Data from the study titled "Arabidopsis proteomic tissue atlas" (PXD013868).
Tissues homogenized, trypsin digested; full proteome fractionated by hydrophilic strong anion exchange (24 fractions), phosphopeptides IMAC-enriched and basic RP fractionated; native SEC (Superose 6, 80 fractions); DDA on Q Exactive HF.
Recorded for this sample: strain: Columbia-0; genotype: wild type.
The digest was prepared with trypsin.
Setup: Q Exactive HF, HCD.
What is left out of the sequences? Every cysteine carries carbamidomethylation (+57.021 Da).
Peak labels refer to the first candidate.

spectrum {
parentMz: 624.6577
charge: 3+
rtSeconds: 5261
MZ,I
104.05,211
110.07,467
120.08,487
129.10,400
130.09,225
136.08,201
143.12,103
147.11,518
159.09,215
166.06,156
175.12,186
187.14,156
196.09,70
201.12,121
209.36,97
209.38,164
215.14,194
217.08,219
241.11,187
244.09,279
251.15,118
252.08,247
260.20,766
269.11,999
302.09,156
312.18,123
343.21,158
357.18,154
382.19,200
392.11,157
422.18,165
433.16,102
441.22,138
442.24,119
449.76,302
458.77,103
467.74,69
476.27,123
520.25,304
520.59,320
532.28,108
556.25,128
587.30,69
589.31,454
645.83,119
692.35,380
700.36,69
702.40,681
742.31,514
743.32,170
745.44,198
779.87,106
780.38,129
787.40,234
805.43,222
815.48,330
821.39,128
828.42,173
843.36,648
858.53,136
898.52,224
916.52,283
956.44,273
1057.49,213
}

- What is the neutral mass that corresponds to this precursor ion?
  Neutral mass = 3 × (m/z − 1.00728) = 1870.951 Da.

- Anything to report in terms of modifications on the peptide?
  None to report.

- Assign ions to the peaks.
  175.12 (y1 +R), 312.18 (y2 +H), 441.22 (y3 +E), 556.25 (y4 +D), 742.31 (y6 +GE), 843.36 (y7 +T), 422.18 (y7^2+), 956.44 (y8 +L), 1057.49 (y9 +T), 442.24 (b4), 589.31 (b5 +F), 702.40 (b6 +L), 815.48 (b7 +L), 916.52 (b8 +T), 458.77 (b8^2+), 898.52 (b8-18), 449.76 (b8-18^2+), 187.14 (internal LT-28), 215.14 (internal LT), 110.07 (imm(H)), 120.08 (imm(F))

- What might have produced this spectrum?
  RGDLFLLTLTGEDEHR
P(correct): 99%

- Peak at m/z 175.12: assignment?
  m/z 175.12 corresponds to y1, i.e. the last residue (R), charge 1+.

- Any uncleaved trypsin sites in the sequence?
  1, on the C-terminal side of R1.

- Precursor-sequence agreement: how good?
  theoretical_mz=624.6585; error=-1.3 ppm.

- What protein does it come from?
  Enoyl-CoA delta isomerase 3 (ECI3, O23300), residues 7 to 22; the same sequence is also encoded elsewhere (other genes: 2).